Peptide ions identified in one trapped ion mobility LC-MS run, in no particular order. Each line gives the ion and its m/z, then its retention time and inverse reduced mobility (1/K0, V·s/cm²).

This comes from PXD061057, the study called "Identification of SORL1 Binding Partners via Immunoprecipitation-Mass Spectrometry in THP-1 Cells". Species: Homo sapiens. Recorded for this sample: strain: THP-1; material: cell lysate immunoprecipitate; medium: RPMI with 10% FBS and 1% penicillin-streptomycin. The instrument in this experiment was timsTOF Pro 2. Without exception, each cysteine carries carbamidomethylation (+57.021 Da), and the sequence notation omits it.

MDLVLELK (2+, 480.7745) RT 51.6 min; 1/K0 = 0.829
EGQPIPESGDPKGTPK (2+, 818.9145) RT 19.8 min; 1/K0 = 1.002
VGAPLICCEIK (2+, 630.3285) RT 40.7 min; 1/K0 = 0.906
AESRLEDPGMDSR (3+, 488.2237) RT 20.5 min; 1/K0 = 0.742
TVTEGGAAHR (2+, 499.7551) RT 0.2 min; 1/K0 = 0.821
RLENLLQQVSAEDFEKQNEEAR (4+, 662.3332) RT 48.3 min; 1/K0 = 0.887
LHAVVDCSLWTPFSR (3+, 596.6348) RT 54.8 min; 1/K0 = 0.789
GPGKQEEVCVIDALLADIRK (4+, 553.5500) RT 62.1 min; 1/K0 = 0.822
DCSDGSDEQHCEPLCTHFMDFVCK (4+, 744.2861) RT 52.2 min; 1/K0 = 0.807
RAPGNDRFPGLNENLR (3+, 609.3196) RT 30.7 min; 1/K0 = 0.845
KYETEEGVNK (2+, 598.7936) RT 10.5 min; 1/K0 = 0.873
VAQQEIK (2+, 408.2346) RT 9.8 min; 1/K0 = 0.764
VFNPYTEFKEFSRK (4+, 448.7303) RT 46.3 min; 1/K0 = 0.728
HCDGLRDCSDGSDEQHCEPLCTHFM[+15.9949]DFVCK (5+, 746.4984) RT 39.3 min; 1/K0 = 0.944
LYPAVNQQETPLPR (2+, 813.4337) RT 39.7 min; 1/K0 = 1.009
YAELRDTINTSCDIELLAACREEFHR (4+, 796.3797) RT 52.3 min; 1/K0 = 0.948
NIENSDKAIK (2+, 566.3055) RT 12.6 min; 1/K0 = 0.888
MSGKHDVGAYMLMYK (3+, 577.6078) RT 35.4 min; 1/K0 = 0.834
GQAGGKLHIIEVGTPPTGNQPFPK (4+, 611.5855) RT 42.0 min; 1/K0 = 0.911
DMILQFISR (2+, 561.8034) RT 60.4 min; 1/K0 = 0.857
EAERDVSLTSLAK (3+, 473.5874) RT 30.9 min; 1/K0 = 0.767
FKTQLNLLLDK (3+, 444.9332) RT 45.2 min; 1/K0 = 0.769
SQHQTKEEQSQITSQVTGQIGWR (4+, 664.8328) RT 37.0 min; 1/K0 = 0.827
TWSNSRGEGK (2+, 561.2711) RT 2.0 min; 1/K0 = 0.856
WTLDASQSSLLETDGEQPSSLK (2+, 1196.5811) RT 54.8 min; 1/K0 = 1.228
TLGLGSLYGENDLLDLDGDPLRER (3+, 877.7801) RT 65.3 min; 1/K0 = 1.072
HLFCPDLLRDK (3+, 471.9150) RT 36.3 min; 1/K0 = 0.779
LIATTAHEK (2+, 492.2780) RT 10.6 min; 1/K0 = 0.852
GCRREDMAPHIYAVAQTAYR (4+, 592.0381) RT 33.3 min; 1/K0 = 0.876
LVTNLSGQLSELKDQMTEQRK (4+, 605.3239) RT 49.1 min; 1/K0 = 0.866
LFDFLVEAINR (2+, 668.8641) RT 66.5 min; 1/K0 = 0.945
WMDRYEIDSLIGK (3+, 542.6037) RT 52.9 min; 1/K0 = 0.778
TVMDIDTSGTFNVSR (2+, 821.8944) RT 47.1 min; 1/K0 = 1.033
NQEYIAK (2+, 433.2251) RT 12.7 min; 1/K0 = 0.794
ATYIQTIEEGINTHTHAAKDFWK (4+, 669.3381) RT 54.0 min; 1/K0 = 0.913
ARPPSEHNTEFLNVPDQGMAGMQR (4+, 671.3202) RT 39.9 min; 1/K0 = 0.849
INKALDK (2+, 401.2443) RT 1.8 min; 1/K0 = 0.735
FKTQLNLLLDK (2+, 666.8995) RT 45.2 min; 1/K0 = 0.953
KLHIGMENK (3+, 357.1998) RT 13.4 min; 1/K0 = 0.699
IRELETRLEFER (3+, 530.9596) RT 33.5 min; 1/K0 = 0.797
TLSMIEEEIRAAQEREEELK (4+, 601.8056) RT 54.9 min; 1/K0 = 0.852
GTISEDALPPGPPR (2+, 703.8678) RT 35.9 min; 1/K0 = 0.939
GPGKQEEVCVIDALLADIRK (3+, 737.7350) RT 62.1 min; 1/K0 = 0.975
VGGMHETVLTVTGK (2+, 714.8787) RT 30.4 min; 1/K0 = 0.970
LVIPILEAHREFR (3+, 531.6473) RT 47.5 min; 1/K0 = 0.789
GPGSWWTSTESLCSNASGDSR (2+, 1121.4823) RT 49.5 min; 1/K0 = 1.174
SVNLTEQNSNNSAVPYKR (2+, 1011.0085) RT 26.7 min; 1/K0 = 1.174
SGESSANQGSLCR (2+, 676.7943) RT 13.4 min; 1/K0 = 0.907
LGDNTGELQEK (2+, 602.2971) RT 20.5 min; 1/K0 = 0.883
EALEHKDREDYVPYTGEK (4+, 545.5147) RT 24.2 min; 1/K0 = 0.836
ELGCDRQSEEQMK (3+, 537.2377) RT 16.2 min; 1/K0 = 0.768
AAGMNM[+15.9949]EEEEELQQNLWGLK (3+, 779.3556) RT 57.4 min; 1/K0 = 0.964
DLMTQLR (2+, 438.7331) RT 37.1 min; 1/K0 = 0.787
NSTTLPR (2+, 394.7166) RT 13.0 min; 1/K0 = 0.727
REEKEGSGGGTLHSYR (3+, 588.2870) RT 9.5 min; 1/K0 = 0.878
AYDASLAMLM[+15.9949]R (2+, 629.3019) RT 43.8 min; 1/K0 = 0.914
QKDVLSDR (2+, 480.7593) RT 10.4 min; 1/K0 = 0.801
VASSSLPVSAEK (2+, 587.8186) RT 24.4 min; 1/K0 = 0.875
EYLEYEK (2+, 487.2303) RT 25.0 min; 1/K0 = 0.834
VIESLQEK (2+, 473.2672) RT 20.3 min; 1/K0 = 0.792
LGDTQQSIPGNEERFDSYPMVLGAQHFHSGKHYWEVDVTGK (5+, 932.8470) RT 51.7 min; 1/K0 = 1.042
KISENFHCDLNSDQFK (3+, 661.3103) RT 32.1 min; 1/K0 = 0.843
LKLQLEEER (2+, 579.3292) RT 28.5 min; 1/K0 = 0.913
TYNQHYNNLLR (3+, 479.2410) RT 25.3 min; 1/K0 = 0.768
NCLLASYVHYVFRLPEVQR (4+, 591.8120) RT 63.9 min; 1/K0 = 0.876
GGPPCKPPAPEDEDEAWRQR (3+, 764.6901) RT 28.6 min; 1/K0 = 0.938
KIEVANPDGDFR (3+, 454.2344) RT 28.9 min; 1/K0 = 0.751